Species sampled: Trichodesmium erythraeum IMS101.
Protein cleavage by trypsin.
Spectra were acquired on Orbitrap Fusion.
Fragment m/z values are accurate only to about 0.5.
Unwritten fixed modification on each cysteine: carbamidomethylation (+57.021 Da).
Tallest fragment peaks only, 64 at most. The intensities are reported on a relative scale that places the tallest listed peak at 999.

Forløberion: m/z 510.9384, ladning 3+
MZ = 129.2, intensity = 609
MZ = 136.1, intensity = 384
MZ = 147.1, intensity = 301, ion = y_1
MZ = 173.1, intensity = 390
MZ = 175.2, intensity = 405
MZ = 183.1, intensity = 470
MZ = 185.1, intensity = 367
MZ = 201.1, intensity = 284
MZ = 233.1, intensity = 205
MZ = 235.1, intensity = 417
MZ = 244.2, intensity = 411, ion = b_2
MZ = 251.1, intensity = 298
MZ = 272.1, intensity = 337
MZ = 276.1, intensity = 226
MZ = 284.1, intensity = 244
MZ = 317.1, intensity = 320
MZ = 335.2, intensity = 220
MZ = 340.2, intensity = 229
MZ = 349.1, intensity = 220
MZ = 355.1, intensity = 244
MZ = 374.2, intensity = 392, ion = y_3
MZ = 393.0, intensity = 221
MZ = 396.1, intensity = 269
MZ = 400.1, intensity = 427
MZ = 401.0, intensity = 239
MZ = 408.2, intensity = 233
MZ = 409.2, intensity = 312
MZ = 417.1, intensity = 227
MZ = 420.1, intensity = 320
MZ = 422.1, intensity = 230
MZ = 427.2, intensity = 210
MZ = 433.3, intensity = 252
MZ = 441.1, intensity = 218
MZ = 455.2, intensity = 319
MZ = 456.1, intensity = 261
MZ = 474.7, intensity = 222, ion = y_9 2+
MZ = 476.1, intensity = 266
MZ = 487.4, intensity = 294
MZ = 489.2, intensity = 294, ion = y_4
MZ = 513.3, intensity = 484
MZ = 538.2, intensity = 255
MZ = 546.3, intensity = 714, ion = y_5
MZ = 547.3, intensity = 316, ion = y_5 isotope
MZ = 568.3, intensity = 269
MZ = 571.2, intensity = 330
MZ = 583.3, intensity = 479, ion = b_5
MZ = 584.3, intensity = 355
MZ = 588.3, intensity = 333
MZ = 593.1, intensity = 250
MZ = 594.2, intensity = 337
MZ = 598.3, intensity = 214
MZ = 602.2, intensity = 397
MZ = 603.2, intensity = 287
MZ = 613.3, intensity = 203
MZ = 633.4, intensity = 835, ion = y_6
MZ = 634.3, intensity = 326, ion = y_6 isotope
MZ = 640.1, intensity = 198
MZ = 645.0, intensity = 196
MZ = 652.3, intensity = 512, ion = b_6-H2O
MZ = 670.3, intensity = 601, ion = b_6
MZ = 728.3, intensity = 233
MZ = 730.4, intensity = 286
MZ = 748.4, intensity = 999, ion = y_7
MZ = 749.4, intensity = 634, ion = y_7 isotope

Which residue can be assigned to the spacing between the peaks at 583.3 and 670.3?
The observed gap, 87.0, agrees with the residue mass of serine (S), 87.0.

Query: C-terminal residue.
Lysine, i.e. K.

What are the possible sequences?
KDPLESIDSGDKVK (prob. 0.99)